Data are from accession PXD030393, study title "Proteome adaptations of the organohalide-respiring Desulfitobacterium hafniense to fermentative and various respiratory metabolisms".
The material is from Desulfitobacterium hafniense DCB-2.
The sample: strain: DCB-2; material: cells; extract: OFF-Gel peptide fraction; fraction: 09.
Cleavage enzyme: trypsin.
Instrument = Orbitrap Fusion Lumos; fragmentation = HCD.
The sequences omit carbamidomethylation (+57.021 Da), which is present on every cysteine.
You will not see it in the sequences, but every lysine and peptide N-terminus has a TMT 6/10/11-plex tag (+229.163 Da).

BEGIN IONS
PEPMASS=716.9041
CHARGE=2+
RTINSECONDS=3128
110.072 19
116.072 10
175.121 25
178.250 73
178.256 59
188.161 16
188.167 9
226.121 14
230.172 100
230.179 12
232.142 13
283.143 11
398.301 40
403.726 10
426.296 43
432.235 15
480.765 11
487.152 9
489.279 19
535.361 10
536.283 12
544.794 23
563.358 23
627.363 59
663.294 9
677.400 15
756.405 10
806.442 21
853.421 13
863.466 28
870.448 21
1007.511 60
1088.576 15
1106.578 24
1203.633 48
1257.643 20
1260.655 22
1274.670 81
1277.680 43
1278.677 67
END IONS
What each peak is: 175.121 -> y1 | 232.142 -> y2 | 627.363 -> y6 | 756.405 -> y7 | 870.448 -> y8 | 1007.511 -> y9 | 1106.578 -> y10 | 426.296 -> b2 | 563.358 -> b3 | 677.400 -> b4 | 806.442 -> b5 | 403.726 -> b5^2+ | 863.466 -> b6 | 432.235 -> b6^2+ | 480.765 -> b7^2+ | 1088.576 -> b8 | 544.794 -> b8^2+ | 853.421 -> y8-NH3 | 536.283 -> b8-NH3^2+ | 398.301 -> a2 | 535.361 -> a3 | 226.121 -> internal PQ | 283.143 -> internal GPQ | 110.072 -> Imm-H | 230.172 -> intact tag
Likeliest peptide: PVHNEGPQIGR (99%)
Calculated monoisotopic mass: 1431.7786 Da; Precursor mass error: +10.5 ppm; Share of listed intensity explained: 56%; Bond coverage: 10 of 10; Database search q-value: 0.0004; Protein match: Protein translocase subunit SecA (secA, Q24MT3); Observed mass: 1431.794 Da; Residues whose order the peaks leave open: none